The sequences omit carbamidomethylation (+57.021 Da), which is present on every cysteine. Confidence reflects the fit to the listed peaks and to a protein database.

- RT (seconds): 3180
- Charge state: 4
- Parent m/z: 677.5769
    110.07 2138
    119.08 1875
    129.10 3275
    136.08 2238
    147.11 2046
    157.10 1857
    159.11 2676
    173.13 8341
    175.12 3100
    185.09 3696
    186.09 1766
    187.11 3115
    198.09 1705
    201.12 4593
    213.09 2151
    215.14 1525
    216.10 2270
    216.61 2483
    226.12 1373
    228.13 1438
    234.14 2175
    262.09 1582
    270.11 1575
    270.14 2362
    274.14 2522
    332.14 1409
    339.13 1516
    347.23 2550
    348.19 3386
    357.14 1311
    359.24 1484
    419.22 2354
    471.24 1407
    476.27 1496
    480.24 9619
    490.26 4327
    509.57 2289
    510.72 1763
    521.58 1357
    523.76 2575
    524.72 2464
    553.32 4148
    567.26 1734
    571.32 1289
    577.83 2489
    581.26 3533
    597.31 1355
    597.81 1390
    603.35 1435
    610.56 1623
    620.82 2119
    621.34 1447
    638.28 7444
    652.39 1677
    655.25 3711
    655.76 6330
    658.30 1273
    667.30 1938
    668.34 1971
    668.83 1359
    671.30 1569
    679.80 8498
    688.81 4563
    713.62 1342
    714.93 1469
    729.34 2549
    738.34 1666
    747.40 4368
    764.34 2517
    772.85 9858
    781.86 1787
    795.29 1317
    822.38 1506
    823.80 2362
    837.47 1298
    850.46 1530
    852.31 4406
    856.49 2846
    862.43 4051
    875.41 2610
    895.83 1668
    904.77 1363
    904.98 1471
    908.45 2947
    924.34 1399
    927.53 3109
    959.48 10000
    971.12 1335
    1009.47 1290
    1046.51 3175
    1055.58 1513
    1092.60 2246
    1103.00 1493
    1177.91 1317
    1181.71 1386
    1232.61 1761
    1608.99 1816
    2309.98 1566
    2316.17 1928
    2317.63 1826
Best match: no confident match
Precursor neutral mass: 2706.278 Da

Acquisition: Sample organism: Phaffia rhodozyma. Sample details: strain: CBS 6938; genotype: wild type; material: cells; time: 12 h culture; extract: K-ε-GG ubiquitin remnant peptide enrichment. The digest was prepared with trypsin. Which instrument and fragmentation? Q Exactive HF-X and HCD.